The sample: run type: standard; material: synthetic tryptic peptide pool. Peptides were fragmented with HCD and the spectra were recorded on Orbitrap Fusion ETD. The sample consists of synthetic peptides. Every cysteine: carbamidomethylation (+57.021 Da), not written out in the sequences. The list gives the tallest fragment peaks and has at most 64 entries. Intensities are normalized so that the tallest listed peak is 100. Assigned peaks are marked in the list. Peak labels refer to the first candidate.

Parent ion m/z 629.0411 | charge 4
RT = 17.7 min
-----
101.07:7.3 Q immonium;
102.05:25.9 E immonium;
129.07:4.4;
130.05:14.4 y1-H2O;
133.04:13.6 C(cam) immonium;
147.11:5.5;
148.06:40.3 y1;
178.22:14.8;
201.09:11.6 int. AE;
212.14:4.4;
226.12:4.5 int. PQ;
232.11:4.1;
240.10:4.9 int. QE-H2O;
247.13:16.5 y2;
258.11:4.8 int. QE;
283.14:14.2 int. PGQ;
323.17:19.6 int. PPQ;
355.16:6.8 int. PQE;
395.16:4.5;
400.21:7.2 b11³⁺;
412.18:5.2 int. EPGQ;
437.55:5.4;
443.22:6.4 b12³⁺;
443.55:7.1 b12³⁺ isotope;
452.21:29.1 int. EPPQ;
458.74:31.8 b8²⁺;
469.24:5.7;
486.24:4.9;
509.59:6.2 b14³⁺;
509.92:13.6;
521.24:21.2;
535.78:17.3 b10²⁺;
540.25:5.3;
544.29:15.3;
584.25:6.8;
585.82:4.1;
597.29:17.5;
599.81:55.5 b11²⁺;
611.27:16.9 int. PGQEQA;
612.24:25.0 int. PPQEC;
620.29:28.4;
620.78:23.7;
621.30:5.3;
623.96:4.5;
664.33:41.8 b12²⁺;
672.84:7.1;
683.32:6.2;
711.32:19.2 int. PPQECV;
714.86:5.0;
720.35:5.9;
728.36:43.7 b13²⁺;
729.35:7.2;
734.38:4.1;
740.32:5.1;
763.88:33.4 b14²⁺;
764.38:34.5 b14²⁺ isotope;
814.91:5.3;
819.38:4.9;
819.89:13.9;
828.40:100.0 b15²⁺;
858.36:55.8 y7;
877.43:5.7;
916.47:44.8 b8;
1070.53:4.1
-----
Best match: RHLATHAEPGQEQAEPPQECVE - high
PTMs: only the fixed ones
Calculated mass: 2512.1401 Da
Intensity explained: 74%
Backbone bonds with an ion: 9 of 21
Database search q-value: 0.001
Measured neutral mass: 2512.135 Da